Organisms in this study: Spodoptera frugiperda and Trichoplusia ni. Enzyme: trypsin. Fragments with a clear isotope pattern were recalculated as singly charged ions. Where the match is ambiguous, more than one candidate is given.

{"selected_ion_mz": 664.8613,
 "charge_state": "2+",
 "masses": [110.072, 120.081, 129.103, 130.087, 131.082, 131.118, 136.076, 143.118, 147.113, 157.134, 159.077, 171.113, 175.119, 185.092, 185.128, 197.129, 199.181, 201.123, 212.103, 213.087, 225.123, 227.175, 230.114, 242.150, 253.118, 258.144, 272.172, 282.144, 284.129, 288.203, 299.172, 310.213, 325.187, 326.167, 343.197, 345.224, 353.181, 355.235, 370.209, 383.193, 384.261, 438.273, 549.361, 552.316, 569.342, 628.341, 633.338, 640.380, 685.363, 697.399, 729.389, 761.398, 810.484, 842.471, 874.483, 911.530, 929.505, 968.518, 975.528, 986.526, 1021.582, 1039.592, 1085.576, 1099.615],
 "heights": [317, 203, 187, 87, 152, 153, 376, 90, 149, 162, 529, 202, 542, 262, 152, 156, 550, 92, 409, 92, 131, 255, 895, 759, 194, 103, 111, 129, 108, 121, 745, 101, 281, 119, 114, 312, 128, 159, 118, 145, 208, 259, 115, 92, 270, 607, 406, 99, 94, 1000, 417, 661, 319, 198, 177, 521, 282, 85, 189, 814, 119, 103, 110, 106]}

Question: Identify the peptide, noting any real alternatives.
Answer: SAALGSLTPADVAR
Probability correct: 99%
Other contenders: nothing close

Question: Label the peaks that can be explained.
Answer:
m/z 230.114: b3
m/z 986.526: y10
m/z 242.150: int(ALG)
m/z 628.341: y6
m/z 175.119: y1
m/z 159.077: b2
m/z 729.389: y7
m/z 212.103: b3-H2O
m/z 345.224: y3
m/z 929.505: y9
m/z 325.187: b4-H2O
m/z 842.471: y8
m/z 131.082: a2
m/z 383.193: int(PADV)
m/z 343.197: b4
m/z 1099.615: y11
m/z 258.144: int(LGS)
m/z 968.518: y10-H2O

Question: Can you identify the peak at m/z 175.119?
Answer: For m/z 175.119, the assignment is y1: the last residue (R), charge 1+.

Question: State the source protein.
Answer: RNA polymerase-associated protein Rtf1 (LOC118276761, A0A9R0DFX7, Spodoptera frugiperda), residues 213 to 226 (other genes whose proteins hold it: 1).

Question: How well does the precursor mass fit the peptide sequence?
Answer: m/z (calc) = 664.8621; error = -1.2 ppm.

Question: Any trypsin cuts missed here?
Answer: No.